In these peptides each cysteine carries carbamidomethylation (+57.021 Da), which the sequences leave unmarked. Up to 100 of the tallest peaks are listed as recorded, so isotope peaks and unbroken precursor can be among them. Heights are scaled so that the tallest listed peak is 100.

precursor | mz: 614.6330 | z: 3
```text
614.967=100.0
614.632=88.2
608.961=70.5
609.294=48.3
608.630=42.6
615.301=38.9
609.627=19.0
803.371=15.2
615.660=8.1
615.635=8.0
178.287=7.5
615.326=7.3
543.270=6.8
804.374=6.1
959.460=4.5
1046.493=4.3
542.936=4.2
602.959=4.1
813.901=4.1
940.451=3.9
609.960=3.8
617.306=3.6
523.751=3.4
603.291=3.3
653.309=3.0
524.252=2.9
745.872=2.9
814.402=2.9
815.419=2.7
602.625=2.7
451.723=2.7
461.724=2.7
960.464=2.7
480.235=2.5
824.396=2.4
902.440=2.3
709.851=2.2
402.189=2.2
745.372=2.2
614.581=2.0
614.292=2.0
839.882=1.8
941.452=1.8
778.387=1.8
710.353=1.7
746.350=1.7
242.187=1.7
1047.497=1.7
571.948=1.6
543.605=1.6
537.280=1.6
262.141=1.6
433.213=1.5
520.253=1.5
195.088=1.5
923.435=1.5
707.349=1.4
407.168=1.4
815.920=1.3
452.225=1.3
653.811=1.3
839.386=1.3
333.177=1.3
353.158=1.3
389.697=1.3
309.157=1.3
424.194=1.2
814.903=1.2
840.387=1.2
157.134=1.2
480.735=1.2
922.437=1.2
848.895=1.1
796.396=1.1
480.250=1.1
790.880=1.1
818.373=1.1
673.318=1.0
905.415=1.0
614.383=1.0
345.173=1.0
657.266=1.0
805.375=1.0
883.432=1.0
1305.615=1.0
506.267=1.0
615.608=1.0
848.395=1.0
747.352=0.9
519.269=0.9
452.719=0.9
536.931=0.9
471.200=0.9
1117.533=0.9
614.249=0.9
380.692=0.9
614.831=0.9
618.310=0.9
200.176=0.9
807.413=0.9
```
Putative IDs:
  QSHAISTASGVGEHFADK (99%)
Mods: none
Chemical formula: C78H120N24O28
Intensity explained: 90%
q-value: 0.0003
Protein match: UDP-N-acetylmuramoyl-tripeptide--D-alanyl-D-alanine ligase (murF, P11880)
Taxon: Escherichia coli
Neutral mass: 1840.877 Da
Annotated peaks: 262.14 (y2); 309.16 (y5++); 333.18 (y3); 353.16 (b3); 389.70 (b8-H2O++); 402.19 (y7++); 407.17 (b4-NH3); 424.19 (b4); 433.21 (b9-H2O++); 451.72 (y8++); 452.23 (y8++ iso1); 461.72 (b10-H2O++); 471.20 (int GEHF); 480.24 (y9++); 480.25 (y4); 480.74 (y9++ iso1); 519.27 (b5-H2O); 520.25 (b5-NH3); 523.75 (y10++); 524.25 (y10++ iso1); 537.28 (b5); 542.94 (y16+++); 543.27 (y16+++ iso1); 543.61 (y16+++ iso2); 571.95 (y17+++); 608.63 (parent-H2O+++); 608.96 (parent-NH3+++); 609.29 (parent-NH3+++ iso1); 609.63 (parent-NH3+++ iso2); 609.96 (parent-NH3+++ iso3); 614.63 (parent+++); 614.97 (parent+++ iso1); 615.30 (parent+++ iso2); 615.64 (parent+++ iso3); 617.31 (y5); 618.31 (y5 iso1); 653.31 (y13++); 653.81 (y13++ iso1); 673.32 (b14-NH3++); 707.35 (b7-H2O); 709.85 (y14++); 710.35 (y14++ iso1); 745.37 (y15++); 745.87 (y15++ iso1); 746.35 (y6); 747.35 (y6 iso1); 778.39 (b8-H2O); 790.88 (b16++); 796.40 (b8); 803.37 (y7); 804.37 (y7 iso1); 805.38 (y7 iso2); 813.90 (y16++); 814.40 (y16++ iso1); 814.90 (y16++ iso2); 839.39 (b17-H2O++); 839.88 (b17-NH3++); 840.39 (b17-NH3++ iso1); 848.40 (b17++); 848.90 (y17-NH3++); 883.43 (b9); 902.44 (y8); 922.44 (b10-H2O); 940.45 (b10); 941.45 (b10 iso1); 959.46 (y9); 960.46 (y9 iso1); 1046.49 (y10); 1047.50 (y10 iso1); 1117.53 (y11); 1305.62 (y13)

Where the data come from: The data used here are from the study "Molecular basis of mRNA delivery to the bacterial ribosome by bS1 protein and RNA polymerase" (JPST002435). Sample source (organism): Escherichia coli. The sample: fraction: peptide SEC fraction 10. Proteins were cut into peptides with trypsin. Fragmentation by HCD; spectra measured on Orbitrap Fusion Lumos.